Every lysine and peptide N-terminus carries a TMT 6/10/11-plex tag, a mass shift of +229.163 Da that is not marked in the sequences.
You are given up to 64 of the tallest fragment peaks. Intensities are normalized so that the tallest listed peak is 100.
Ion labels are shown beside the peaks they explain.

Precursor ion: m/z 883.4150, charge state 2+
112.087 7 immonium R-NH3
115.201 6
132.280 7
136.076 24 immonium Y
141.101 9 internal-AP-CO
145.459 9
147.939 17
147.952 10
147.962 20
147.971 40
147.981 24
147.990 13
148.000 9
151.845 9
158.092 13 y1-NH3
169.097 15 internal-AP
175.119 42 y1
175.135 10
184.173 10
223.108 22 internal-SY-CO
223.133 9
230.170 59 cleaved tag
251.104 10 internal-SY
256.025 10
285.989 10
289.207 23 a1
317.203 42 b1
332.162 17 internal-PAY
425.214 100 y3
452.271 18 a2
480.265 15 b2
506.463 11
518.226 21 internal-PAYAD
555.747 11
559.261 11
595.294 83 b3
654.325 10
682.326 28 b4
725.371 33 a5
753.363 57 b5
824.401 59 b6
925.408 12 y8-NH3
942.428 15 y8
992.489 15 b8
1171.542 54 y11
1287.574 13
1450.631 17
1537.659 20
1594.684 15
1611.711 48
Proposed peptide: SYDSAAPAYADSYR
Conf.: firm, 99%
Other candidates: none
Monoisotopic mass: 1764.8158 Da
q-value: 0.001

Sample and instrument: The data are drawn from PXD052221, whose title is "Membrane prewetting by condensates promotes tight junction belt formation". Sample source (organism): Canis lupus familiaris. Sample details: strain: MDCK-II. Digestion was done with trypsin. Acquisition instrument: Orbitrap Fusion Lumos.